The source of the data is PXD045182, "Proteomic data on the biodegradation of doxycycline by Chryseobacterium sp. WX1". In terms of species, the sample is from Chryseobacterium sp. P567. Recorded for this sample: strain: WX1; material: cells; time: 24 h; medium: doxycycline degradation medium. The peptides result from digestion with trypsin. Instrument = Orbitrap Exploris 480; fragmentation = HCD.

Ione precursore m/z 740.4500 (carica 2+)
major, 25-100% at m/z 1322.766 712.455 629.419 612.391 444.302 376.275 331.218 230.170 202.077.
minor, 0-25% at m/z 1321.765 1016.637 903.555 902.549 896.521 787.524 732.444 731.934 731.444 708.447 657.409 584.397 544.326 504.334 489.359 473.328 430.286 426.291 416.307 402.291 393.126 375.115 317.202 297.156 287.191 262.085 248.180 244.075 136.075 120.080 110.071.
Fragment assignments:
376.275 y1 +K[TMT6plex]
287.191 b1 +[TMT6plex]-G
731.444 parent-18^2
731.934 parent-17^2
136.075 imm Y
230.170 whole tag
Top hit: [TMT6plex]-GQGLGLSYVK[TMT6plex] 60%; else something else 40%